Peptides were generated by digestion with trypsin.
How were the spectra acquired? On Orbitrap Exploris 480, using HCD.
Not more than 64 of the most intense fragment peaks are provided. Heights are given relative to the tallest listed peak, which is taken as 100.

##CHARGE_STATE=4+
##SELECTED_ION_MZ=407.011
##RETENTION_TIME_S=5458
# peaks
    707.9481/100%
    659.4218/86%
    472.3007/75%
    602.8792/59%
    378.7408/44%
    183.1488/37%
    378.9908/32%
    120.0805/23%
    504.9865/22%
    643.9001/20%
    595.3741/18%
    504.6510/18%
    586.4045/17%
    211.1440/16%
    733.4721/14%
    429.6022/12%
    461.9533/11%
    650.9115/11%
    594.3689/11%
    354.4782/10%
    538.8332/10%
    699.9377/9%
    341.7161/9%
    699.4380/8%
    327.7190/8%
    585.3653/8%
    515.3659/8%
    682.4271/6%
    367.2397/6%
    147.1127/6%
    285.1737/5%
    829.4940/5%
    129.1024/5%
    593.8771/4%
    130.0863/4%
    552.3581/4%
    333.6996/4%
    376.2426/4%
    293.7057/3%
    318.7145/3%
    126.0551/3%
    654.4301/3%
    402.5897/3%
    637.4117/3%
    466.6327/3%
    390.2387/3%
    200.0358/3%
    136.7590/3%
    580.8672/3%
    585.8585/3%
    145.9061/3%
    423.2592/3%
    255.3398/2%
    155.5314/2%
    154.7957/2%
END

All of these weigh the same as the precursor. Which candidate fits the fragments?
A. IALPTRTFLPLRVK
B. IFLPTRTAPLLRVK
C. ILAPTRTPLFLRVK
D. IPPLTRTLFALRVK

D fits best. Matched b and y fragment ions: 3 for A, 4 for B, 4 for C and 14 for D.

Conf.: firm, 99%
Fragment annotation:
- Imm-F, 120.0805
- y1-H2O, 129.1024
- y1-NH3, 130.0863
- y1, 147.1127
- a2, 183.1488
- b2, 211.1440
- y5²⁺, 293.7057
- y12⁴⁺, 354.4782
- y6²⁺, 367.2397
- y13⁴⁺, 378.7408
- y13⁴⁺ iso1, 378.9908
- b7²⁺, 390.2387
- y12³⁺, 472.3007
- y13³⁺, 504.6510
- y13³⁺ iso1, 504.9865
- y4, 515.3659
- y9²⁺, 552.3581
- y5, 586.4045
- y10-H2O²⁺, 593.8771
- y10-NH3²⁺, 594.3689
- y10²⁺, 602.8792
- y11-NH3²⁺, 650.9115
- y11²⁺, 659.4218
- int(PLTRTL), 682.4271
- y12-NH3²⁺, 699.4380
- y12-NH3²⁺ iso1, 699.9377
- y12²⁺, 707.9481
- y6, 733.4721